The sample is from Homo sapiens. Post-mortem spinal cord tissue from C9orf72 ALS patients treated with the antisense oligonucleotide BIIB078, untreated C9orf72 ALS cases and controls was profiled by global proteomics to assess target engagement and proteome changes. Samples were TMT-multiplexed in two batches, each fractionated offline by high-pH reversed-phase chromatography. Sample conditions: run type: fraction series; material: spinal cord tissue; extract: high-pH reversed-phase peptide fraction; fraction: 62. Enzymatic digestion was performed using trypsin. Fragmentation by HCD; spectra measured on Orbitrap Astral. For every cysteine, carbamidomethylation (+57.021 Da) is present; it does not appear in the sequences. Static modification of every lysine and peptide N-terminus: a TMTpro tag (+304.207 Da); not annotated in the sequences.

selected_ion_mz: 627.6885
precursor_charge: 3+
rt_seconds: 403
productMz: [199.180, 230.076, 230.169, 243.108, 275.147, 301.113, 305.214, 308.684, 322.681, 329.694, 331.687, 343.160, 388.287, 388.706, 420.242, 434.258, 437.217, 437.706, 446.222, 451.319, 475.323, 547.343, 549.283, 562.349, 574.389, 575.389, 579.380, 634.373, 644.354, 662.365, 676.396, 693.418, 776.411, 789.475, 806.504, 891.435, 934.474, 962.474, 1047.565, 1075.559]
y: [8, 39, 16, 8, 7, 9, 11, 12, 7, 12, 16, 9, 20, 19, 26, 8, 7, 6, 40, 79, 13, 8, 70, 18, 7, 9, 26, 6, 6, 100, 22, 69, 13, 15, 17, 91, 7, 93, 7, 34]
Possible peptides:
* DEINDALINQK (0.99)
Formula: C69[13C]14H139N17[15N]4O27; Monoisotopic mass: 1880.0500 Da; Error: -3.4 ppm; Cleavages seen: 10 of 10; Protein match: Serine/threonine-protein kinase MARK1 (MARK1, Q9P0L2); Protein positions: 347-357; Organism: Homo sapiens
Ion assignments:
230.076	int. ND
243.108	int. NQ
301.113	int. NDA
305.214	intact tag
343.160	int. IND
420.242	b_1
451.319	y_1
549.283	b_2
562.349	y_2-NH3
579.380	y_2
634.373	a_3
644.354	b_3-H2O
662.365	b_3
676.396	y_3-NH3
693.418	y_3
776.411	b_4
789.475	y_4-NH3
806.504	y_4
891.435	b_5
934.474	a_6
962.474	b_6
1047.565	a_7
1075.559	b_7